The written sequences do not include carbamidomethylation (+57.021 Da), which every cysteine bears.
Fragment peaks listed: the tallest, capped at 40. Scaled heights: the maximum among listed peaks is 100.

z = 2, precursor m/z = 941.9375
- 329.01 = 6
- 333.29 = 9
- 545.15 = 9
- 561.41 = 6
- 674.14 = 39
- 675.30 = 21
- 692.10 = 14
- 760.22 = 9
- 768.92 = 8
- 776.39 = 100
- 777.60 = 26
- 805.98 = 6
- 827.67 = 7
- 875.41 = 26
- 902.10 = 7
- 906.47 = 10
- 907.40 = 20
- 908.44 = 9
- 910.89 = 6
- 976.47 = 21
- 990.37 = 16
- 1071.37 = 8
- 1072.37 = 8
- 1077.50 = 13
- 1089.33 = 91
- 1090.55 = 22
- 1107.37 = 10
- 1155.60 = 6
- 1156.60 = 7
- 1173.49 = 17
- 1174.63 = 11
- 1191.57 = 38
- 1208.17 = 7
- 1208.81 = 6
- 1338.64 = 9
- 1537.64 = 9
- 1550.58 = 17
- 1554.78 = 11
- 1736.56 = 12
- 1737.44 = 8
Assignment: (+27.99)-NSVDTFNTTVTNDLGEK
Match confidence: 0.90
Formula: C78H123N21O33
Monoisotopic mass: 1881.8592 Da
Precursor mass error: +0.7 ppm
Share of listed intensity explained: 75%
Protein match: Methyl-accepting chemotaxis protein McpB (mcpB, P39215)
Neutral mass: 1881.860 Da
Stretches of unproven order: N1-S2, D4-T5, T11-N12, D13-L14, G15-K17
Fragment annotation: 329.01 is b3, 333.29 is y3, 545.15 is b5, 561.41 is y5, 674.14 is b6-18, 692.10 is b6, 768.92 is y14-18^2+, 776.39 is y7, 827.67 is y15^2+, 875.41 is y8, 907.40 is b8, 908.44 is b8 13C, 976.47 is y9, 990.37 is b9-18, 1077.50 is y10, 1089.33 is b10-18, 1107.37 is b10, 1173.49 is y11-18, 1174.63 is y11-18 13C, 1191.57 is y11, 1338.64 is y12, 1537.64 is y14-17, 1550.58 is b14, 1554.78 is y14

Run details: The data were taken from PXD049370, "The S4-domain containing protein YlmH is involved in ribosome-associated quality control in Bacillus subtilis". This sample is of Bacillus subtilis subsp. subtilis str. 168 origin. The digesting enzyme was trypsin. Instrument: Q Exactive Plus. Expect fragment mass errors of up to 0.5 m/z.